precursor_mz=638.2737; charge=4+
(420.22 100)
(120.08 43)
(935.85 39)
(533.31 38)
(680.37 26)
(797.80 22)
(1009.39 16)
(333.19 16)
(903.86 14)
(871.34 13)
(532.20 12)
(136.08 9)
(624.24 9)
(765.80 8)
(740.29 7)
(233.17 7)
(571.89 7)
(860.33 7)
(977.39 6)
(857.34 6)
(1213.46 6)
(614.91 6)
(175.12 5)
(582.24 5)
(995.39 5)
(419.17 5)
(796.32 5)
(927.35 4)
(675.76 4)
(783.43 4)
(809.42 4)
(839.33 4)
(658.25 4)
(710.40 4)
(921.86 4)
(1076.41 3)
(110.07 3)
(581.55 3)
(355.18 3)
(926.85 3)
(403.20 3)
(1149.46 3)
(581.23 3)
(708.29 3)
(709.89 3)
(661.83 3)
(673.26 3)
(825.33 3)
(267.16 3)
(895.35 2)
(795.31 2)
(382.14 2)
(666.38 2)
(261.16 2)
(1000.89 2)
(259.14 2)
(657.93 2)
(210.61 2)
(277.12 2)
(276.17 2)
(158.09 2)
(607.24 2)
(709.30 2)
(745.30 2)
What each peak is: 175.12 is y1; 276.17 is y2; 333.19 is y3; 420.22 is y4; 210.61 is y4++; 533.31 is y5; 267.16 is y5++; 680.37 is y6; 809.42 is y7; 419.17 is b3; 582.24 is b4; 745.30 is b5; 860.33 is b6; 1076.41 is b8; 1213.46 is b9; 607.24 is b9++; 675.76 is b10++; 740.29 is b11++; 797.80 is b12++; 532.20 is b12+++; 871.34 is b13++; 581.23 is b13+++; 935.85 is b14++; 624.24 is b14+++; 1009.39 is b15++; 673.26 is b15+++; 158.09 is y1-NH3; 259.14 is y2-NH3; 403.20 is y4-NH3; 355.18 is b3-CH4SO; 796.32 is b6-CH4SO; 1149.46 is b9-CH4SO; 926.85 is b14-H2O++; 233.17 is FI-CO internal; 261.16 is FI internal; 277.12 is FE internal; 382.14 is HED internal; 110.07 is immonium H; 120.08 is immonium F; 136.08 is immonium Y; 927.35 is b14-H2O++ M+1
Suggested sequence: RM[Oxidation]DYYDSEHHEDFEFISGTR 0.99
Modifications: oxidation on M2 | Calculated mass: 2549.0554 Da | Precursor error: +4.0 ppm | Bond coverage: 16 of 19 | From protein: Bifunctional 3'-phosphoadenosine 5'-phosphosulfate synthase 1 (PAPSS1, O43252) | Residues: 571-590 | Precursor neutral mass: 2549.066 Da

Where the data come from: Sample source (organism): Homo sapiens. The enzyme used for digestion was trypsin. Fragmentation type: HCD.